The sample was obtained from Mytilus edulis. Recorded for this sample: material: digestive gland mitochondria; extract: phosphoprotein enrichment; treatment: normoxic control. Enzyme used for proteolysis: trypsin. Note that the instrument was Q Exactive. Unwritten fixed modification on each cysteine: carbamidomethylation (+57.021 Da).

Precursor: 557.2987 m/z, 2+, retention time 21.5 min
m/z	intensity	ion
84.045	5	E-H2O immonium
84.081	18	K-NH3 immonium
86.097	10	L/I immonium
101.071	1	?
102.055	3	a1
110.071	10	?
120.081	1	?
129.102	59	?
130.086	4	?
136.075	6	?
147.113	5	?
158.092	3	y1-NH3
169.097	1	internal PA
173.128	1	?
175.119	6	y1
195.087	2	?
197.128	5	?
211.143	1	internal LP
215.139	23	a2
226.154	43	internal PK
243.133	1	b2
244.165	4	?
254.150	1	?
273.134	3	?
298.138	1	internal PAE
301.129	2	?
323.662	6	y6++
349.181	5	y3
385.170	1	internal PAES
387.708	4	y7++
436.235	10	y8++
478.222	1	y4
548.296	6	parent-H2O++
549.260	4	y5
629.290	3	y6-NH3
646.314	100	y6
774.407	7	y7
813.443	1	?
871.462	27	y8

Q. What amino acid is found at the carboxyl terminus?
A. Arginine (R).

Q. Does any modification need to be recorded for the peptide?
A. No, nothing to report.

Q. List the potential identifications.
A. ELPKPAESSR, near certain